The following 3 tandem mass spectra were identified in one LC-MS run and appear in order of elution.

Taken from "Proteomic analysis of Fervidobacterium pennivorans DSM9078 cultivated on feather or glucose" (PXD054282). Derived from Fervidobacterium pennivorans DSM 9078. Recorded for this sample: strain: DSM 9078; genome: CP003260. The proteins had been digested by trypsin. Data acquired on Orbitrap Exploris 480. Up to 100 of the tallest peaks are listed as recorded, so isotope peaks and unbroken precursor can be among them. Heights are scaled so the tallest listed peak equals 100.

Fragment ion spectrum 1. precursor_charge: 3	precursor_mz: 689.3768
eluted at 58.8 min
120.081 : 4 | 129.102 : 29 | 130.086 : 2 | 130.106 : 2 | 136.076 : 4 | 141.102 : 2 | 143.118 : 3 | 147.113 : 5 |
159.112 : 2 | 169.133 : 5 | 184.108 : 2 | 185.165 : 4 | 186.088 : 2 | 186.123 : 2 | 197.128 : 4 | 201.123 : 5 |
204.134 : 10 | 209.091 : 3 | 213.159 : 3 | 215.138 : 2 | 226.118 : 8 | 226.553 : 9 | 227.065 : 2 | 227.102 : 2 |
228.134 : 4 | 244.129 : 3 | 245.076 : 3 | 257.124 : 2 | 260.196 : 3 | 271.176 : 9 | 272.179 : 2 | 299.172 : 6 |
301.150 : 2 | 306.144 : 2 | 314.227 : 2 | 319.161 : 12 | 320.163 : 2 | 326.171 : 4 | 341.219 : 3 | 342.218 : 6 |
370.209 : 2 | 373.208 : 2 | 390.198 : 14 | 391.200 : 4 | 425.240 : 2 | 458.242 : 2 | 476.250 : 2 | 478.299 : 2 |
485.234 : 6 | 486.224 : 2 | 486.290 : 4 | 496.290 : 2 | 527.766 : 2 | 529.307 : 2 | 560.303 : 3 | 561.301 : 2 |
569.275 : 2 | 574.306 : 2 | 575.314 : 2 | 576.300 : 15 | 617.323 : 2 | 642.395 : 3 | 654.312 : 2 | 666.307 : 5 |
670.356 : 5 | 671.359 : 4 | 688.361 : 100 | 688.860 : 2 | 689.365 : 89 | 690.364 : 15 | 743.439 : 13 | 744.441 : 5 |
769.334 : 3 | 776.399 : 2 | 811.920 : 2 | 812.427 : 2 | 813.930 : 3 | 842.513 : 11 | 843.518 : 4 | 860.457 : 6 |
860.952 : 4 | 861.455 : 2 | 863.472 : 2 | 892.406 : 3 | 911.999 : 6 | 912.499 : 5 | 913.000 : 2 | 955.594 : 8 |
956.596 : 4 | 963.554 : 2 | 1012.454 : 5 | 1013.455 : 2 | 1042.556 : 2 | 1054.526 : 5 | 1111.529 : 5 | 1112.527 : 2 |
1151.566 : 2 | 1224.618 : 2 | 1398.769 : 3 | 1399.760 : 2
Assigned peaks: 147.113 [y1 +K] | 373.208 [y3 +PE] | 529.307 [y4 +R] | 642.395 [y5 +L] | 743.439 [y6 +T] | 842.513 [y7 +V] | 955.594 [y8 +L] | 478.299 [y8^2+] | 1398.769 [y12] | 813.930 [y14^2+ +EV] | 863.472 [y15^2+ +V] | 911.999 [y16^2+ +P] | 244.129 [b2 +DK] | 1012.454 [b9] | 1111.529 [b10 +V] | 1224.618 [b11 +L] | 129.102 [y1-H2O] | 130.086 [y1-NH3] | 226.118 [b2-H2O] | 227.102 [b2-NH3] | 326.171 [b6-NH3^2+] | 425.240 [internal-PVEV] | 496.290 [internal-LRPE] | 654.312 [internal-PVEVND] | 130.106 [y1-H2O isotope] | 744.441 [y6 isotope] | 843.518 [y7 isotope] | 912.499 [y16^2+ isotope] | 913.000 [y16^2+ 2nd isotope] | 956.596 [y8 isotope] | 1013.455 [b9 isotope] | 1112.527 [b10 isotope]
Proposed sequence: DKPVEVNDDVLVTLRPEK [99%]
Elemental formula: C90H152N24O31
Theoretical neutral mass: 2065.1055 Da
Error: +1.5 ppm
Protein: Spermidine/putrescine import ATP-binding protein PotA (potA, H9U9X7)
Organism: Fervidobacterium pennivorans

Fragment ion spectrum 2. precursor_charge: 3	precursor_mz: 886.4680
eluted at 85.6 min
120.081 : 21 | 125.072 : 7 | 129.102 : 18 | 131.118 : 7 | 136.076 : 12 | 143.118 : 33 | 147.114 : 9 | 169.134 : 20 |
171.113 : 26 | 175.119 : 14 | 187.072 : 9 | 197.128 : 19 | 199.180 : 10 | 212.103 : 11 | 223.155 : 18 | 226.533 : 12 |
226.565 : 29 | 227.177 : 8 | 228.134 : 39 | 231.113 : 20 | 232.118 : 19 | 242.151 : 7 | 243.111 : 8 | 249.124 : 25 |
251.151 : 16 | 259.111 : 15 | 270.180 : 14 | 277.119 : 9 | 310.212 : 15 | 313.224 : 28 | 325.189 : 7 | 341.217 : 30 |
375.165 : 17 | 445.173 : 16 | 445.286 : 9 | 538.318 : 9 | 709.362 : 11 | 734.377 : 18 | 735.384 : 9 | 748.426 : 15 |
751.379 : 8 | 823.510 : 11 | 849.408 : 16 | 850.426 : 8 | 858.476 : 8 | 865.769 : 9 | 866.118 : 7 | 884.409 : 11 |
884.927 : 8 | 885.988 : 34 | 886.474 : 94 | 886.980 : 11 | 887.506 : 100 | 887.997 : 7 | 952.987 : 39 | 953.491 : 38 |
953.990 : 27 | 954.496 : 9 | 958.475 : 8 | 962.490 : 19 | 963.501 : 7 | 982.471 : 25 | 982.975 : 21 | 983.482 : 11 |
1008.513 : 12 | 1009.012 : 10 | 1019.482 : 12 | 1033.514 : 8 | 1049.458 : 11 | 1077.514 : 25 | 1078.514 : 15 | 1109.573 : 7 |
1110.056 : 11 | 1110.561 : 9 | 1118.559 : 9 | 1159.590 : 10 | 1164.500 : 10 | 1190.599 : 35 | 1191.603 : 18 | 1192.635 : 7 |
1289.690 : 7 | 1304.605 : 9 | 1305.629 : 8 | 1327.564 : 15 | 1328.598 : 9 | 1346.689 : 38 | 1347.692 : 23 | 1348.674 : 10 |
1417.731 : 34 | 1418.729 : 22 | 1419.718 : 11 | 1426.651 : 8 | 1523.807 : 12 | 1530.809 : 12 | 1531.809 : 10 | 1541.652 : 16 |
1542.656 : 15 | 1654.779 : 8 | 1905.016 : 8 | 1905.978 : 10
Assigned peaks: 175.119 [y1 +R] | 445.286 [y4 +KAA] | 734.377 [y7 +SSD] | 849.408 [y8 +D] | 962.490 [y9 +I] | 1077.514 [y10 +D] | 1190.599 [y11 +L] | 1346.689 [y13 +GV] | 1417.731 [y14 +A] | 709.362 [y14^2+] | 1530.809 [y15 +L] | 952.987 [y18^2+ +PNY] | 171.113 [b2 +AV] | 228.134 [b3 +G] | 341.217 [b4 +I] | 1008.513 [y19-NH3^2+] | 143.118 [a2] | 313.224 [a4] | 242.151 [internal-LAG] | 270.180 [internal-VGI] | 375.165 [internal-PNY] | 136.076 [Imm-Y] | 735.384 [y7 isotope] | 953.491 [y18^2+ isotope] | 953.990 [y18^2+ 2nd isotope] | 954.496 [y18^2+ 3rd isotope] | 963.501 [y9 isotope] | 1009.012 [y19-NH3^2+ isotope] | 1078.514 [y10 isotope] | 1191.603 [y11 isotope] | 1347.692 [y13 isotope] | 1418.729 [y14 isotope] | 1531.809 [y15 isotope]
Proposed sequence: AVGIVANQPNYLAGVLDIDSSDKAAR [99%]
Elemental formula: C115H189N33O39
Theoretical neutral mass: 2656.3820 Da
Error: +0.0 ppm
Protein: Acetyl-CoA carboxylase, carboxyltransferase component (Subunits alpha and beta) (Ferpe_1626, H9UDU2)
Organism: Fervidobacterium pennivorans

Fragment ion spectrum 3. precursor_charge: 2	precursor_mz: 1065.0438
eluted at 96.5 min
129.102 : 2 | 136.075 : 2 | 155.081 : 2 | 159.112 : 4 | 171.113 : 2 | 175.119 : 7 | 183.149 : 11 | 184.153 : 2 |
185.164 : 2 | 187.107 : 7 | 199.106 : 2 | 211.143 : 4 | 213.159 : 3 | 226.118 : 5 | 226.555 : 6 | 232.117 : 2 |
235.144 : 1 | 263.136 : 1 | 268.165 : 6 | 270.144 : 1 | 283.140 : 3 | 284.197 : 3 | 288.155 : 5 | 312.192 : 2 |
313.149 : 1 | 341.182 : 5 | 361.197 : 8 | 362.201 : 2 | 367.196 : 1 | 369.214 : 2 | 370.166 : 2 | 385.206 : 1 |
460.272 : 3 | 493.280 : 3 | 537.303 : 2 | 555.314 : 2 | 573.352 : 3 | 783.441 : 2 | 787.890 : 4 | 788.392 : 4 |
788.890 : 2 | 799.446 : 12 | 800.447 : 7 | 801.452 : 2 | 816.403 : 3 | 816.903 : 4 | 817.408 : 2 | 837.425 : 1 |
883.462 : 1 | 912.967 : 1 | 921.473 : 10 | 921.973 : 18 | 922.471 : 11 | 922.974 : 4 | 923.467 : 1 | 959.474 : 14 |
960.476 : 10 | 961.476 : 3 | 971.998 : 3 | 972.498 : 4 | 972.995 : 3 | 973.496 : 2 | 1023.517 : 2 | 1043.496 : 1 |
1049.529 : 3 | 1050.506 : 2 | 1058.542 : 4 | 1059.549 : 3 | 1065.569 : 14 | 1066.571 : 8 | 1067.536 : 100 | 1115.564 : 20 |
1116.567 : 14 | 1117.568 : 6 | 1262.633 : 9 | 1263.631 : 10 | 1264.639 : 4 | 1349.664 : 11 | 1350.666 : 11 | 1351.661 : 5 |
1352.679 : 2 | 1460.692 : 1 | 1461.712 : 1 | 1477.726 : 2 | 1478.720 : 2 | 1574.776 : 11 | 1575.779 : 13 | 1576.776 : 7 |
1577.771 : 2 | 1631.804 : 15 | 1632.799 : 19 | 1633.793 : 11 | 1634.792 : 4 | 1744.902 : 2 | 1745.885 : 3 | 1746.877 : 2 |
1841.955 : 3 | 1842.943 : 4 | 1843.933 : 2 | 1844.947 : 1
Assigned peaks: 175.119 [y1 +R] | 361.197 [y2 +W] | 460.272 [y3 +V] | 573.352 [y4 +L] | 799.446 [y6 +PE] | 959.474 [y7 +C(+57.02)] | 1058.542 [y8 +V] | 1115.564 [y9 +G] | 1262.633 [y10 +F] | 1349.664 [y11 +S] | 1477.726 [y12 +Q] | 1574.776 [y13 +P] | 787.890 [y13^2+] | 1631.804 [y14 +G] | 816.403 [y14^2+] | 921.473 [y16^2+ +PI] | 971.998 [y17^2+ +T] | 187.107 [b2 +SV] | 288.155 [b3 +T] | 385.206 [b4 +P] | 555.314 [b6 +IG] | 1460.692 [y12-NH3] | 912.967 [y16-NH3^2+] | 270.144 [b3-H2O] | 367.196 [b4-H2O] | 537.303 [b6-H2O] | 159.112 [a2] | 268.165 [internal-PIG] | 283.140 [internal-GPQ] | 312.192 [internal-TPI] | 313.149 [internal-PQS] | 369.214 [internal-TPIG] | 493.280 [internal-PIGPQ] | 362.201 [y2 isotope] | 788.392 [y13^2+ isotope] | 788.890 [y13^2+ 2nd isotope] | 800.447 [y6 isotope] | 801.452 [y6 2nd isotope] | 816.903 [y14^2+ isotope] | 817.408 [y14^2+ 2nd isotope] | 921.973 [y16^2+ isotope] | 922.471 [y16^2+ 2nd isotope] | 922.974 [y16^2+ 3rd isotope] | 960.476 [y7 isotope] | 961.476 [y7 2nd isotope] | 972.498 [y17^2+ isotope] | 972.995 [y17^2+ 2nd isotope] | 973.496 [y17^2+ 3rd isotope] | 1059.549 [y8 isotope] | 1116.567 [y9 isotope] | 1117.568 [y9 2nd isotope] | 1263.631 [y10 isotope] | 1264.639 [y10 2nd isotope] | 1350.666 [y11 isotope] | 1351.661 [y11 2nd isotope] | 1478.720 [y12 isotope] | 1575.779 [y13 isotope] | 1576.776 [y13 2nd isotope] | 1577.771 [y13 3rd isotope] | 1632.799 [y14 isotope] | 1633.793 [y14 2nd isotope] | 1634.792 [y14 3rd isotope]
Proposed sequence: SVTPIGPQSFGVC(+57.02)PELVWR [99%]
Elemental formula: C97H149N25O27S
Theoretical neutral mass: 2128.0775 Da
Error: -2.1 ppm
Protein: nicotinate phosphoribosyltransferase (Ferpe_1087, H9UCE9)
Organism: Fervidobacterium pennivorans